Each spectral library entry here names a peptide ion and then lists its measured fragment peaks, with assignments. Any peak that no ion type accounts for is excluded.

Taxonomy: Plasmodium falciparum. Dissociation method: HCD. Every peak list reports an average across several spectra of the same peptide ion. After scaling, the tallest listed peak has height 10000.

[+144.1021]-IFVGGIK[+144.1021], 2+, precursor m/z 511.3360
145.108 ... 2416 "tag ion"
230.197 ... 412 "a1"
258.193 ... 870 "b1"
274.188 ... 380 "y1-NH3"
291.215 ... 8926 "y1"
404.299 ... 3812 "y2"
405.262 ... 793 "b2"
461.320 ... 2320 "y3"
476.335 ... 910 "a3"
504.331 ... 1065 "b3"
518.342 ... 10000 "y4"
561.352 ... 395 "b4"
617.411 ... 5312 "y5"
764.479 ... 5130 "y6"
Estimated confidence: confident, 99%

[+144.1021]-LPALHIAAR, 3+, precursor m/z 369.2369
110.072 ... 10000 "immonium H"
141.103 ... 497 "int PA-CO"
143.082 ... 316 "int AA"
145.109 ... 2512 "tag ion"
157.134 ... 317 "int AL-CO"
158.093 ... 982 "y1-NH3"
169.098 ... 948 "int PA"
175.120 ... 2515 "y1"
185.129 ... 442 "int AL"
223.156 ... 1120 "int LH-CO"
229.130 ... 873 "y2-NH3"
230.199 ... 758 "a1"
246.157 ... 669 "y2"
251.151 ... 797 "int LH"
258.195 ... 2050 "b1"
282.183 ... 301 "int PAL"
284.173 ... 1272 "y5++"
300.168 ... 562 "y3-NH3"
317.195 ... 3206 "y3"
322.189 ... 321 "int ALH"
338.718 ... 787 "b5++"
398.290 ... 421 "a3"
413.252 ... 213 "y4-NH3"
426.285 ... 3379 "b3"
430.279 ... 3911 "y4"
511.375 ... 461 "a4"
539.370 ... 1400 "b4"
567.338 ... 994 "y5"
680.423 ... 269 "y6"
751.461 ... 239 "y7"
Estimated confidence: confident, 99%

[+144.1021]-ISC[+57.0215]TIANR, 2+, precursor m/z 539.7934
145.109 ... 1243 "tag ion"
158.092 ... 536 "y1-NH3"
175.119 ... 578 "y1"
258.192 ... 304 "b1"
343.171 ... 285 "y3-NH3"
360.199 ... 672 "y3"
473.283 ... 1119 "y4"
505.255 ... 430 "b3"
530.785 ... 1238 "prec-H2O++"
531.283 ... 1718 "prec-NH3++"
574.330 ... 1771 "y5"
588.292 ... 1172 "b4-H2O"
606.301 ... 1575 "b4"
691.391 ... 444 "a5"
701.377 ... 501 "b5-H2O"
719.388 ... 536 "b5"
734.360 ... 1382 "y6"
790.420 ... 560 "b6"
804.360 ... 460 "y7-NH3"
821.393 ... 10000 "y7"
904.468 ... 354 "b7"
Estimated confidence: confident, 99%

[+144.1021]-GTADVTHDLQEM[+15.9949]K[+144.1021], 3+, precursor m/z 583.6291
110.072 ... 10000 "immonium H"
145.109 ... 2474 "tag ion"
201.124 ... 724 "int VT"
202.130 ... 504 "b1"
239.115 ... 544 "int TH"
253.094 ... 2113 "int HD"
291.216 ... 7285 "y1"
303.179 ... 591 "b2"
354.142 ... 724 "int THD"
374.217 ... 858 "b3"
374.253 ... 2507 "y2-CH4SO"
413.714 ... 1043 "b7++"
438.252 ... 665 "y2"
453.211 ... 383 "int DVTH"
471.228 ... 7627 "b8++"
489.244 ... 7495 "b4"
498.767 ... 689 "y7-CH4SO++"
503.296 ... 1301 "y3-CH4SO"
527.770 ... 985 "b9++"
530.766 ... 591 "y7++"
549.285 ... 422 "y3-H2O"
560.318 ... 317 "a5"
562.298 ... 2014 "prec-CH4SO+++"
567.294 ... 776 "y3"
588.313 ... 2317 "b5"
591.798 ... 786 "b10++"
631.358 ... 994 "y4-CH4SO"
656.319 ... 417 "b11++"
671.351 ... 2308 "b6-H2O"
678.327 ... 353 "y4-NH3"
689.361 ... 1643 "b6"
695.354 ... 528 "y4"
744.441 ... 1198 "y5-CH4SO"
808.439 ... 621 "y5"
859.468 ... 1178 "y6-CH4SO"
923.472 ... 578 "y6"
Estimated confidence: confident, 99%

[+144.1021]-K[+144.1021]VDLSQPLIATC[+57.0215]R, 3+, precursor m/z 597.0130
145.108 ... 2113 "tag ion"
175.118 ... 1165 "y1"
211.143 ... 803 "int PL"
316.205 ... 7096 "b3++"
372.747 ... 1926 "b4++"
407.257 ... 1771 "b5-H2O++"
436.197 ... 1702 "y3"
471.286 ... 2852 "b6-H2O++"
480.292 ... 3973 "b6++"
507.234 ... 6490 "y4"
520.303 ... 1178 "b7-NH3++"
528.816 ... 1151 "b7++"
591.334 ... 1407 "prec-NH3+++"
620.318 ... 10000 "y5"
631.403 ... 3374 "b3"
632.397 ... 1130 "b3 M+1"
733.403 ... 2628 "y6"
744.479 ... 1112 "b4"
813.506 ... 1564 "b5-H2O"
830.454 ... 9203 "y7"
959.582 ... 1656 "b6"
Estimated confidence: confident, 99%

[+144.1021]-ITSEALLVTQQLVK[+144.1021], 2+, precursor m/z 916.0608
145.108 ... 1171 "tag ion"
217.082 ... 300 "int SE"
230.113 ... 385 "int TQ"
258.194 ... 428 "b1"
274.187 ... 229 "y1-NH3"
291.214 ... 5015 "y1"
359.242 ... 468 "b2"
390.283 ... 3555 "y2"
428.265 ... 745 "b3-H2O"
446.274 ... 445 "b3"
503.367 ... 2371 "y3"
547.320 ... 981 "a4"
557.304 ... 1737 "b4-H2O"
575.315 ... 5483 "b4"
613.415 ... 359 "y4-H2O"
614.398 ... 1163 "y4-NH3"
628.344 ... 379 "b5-H2O"
631.427 ... 1228 "y4"
646.353 ... 10000 "b5"
731.441 ... 443 "a6"
742.463 ... 659 "y5-NH3"
743.457 ... 238 "y5-NH3 M+1"
759.433 ... 3508 "b6"
860.532 ... 2832 "y6"
872.521 ... 1686 "b7"
959.601 ... 1737 "y7"
971.587 ... 460 "b8"
1072.687 ... 499 "y8"
Estimated confidence: confident, 99%